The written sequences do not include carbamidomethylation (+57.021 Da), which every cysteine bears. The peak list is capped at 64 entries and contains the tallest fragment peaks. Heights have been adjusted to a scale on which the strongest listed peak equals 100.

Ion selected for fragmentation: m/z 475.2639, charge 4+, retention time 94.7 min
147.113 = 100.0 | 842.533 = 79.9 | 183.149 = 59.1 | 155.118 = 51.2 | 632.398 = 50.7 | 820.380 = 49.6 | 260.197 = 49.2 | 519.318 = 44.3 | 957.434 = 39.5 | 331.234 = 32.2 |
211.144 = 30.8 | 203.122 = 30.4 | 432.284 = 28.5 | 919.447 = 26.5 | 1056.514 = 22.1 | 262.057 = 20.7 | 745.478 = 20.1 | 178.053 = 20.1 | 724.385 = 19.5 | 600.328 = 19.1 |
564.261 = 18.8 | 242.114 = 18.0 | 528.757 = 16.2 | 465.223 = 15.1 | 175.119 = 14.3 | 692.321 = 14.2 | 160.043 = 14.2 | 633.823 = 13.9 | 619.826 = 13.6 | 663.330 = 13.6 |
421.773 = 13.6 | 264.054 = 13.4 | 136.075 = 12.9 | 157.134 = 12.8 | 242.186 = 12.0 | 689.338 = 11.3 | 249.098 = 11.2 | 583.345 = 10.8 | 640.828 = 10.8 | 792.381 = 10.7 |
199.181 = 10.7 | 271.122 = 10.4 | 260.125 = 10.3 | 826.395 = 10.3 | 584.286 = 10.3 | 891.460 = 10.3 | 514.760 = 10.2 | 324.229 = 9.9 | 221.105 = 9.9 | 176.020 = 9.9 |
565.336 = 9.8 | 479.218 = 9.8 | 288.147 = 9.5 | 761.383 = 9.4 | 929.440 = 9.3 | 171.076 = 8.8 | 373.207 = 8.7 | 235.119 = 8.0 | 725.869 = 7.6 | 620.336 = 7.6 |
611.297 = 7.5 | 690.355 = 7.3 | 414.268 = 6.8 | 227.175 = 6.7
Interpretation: VMRFEQQHPLLSTALK
Confidence: 0.99
Mass error: +1.1 ppm; Matched intensity: 62%; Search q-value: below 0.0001; Source protein: Uncharacterized protein (LtaPh_2005600, A0A640KEI6); Location: 129-144; Species: Leishmania tarentolae; Precursor neutral mass: 1897.026 Da; Order taken from the database: M2-E5
Interpreted peaks: 147.113 y1 +K; 260.197 y2 +L; 331.234 y3 +A; 432.284 y4 +T; 519.318 y5 +S; 632.398 y6 +L; 745.478 y7 +L; 842.533 y8 +P; 421.773 y8++; 600.328 y15+++; 663.330 b5; 919.447 b7 +QQ; 1056.514 b8 +H; 528.757 b8++; 633.823 b10++ +PL; 242.186 y2-H2O; 414.268 y4-H2O; 891.460 y15-NH3++; 203.122 a2; 183.149 internal PL-CO; 199.181 internal LL-CO; 211.144 internal PL; 227.175 internal LL; 235.119 internal HP; 242.114 internal STA-H2O; 260.125 internal STA; 288.147 internal MR; 324.229 internal PLL; 373.207 internal LSTA; 564.261 internal MRFE; 583.345 internal PLLSTA

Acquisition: Organisms in this study: Leishmania tarentolae and Trypanosoma cruzi cruzi. Proteins were digested with trypsin. Acquisition was done on Q Exactive.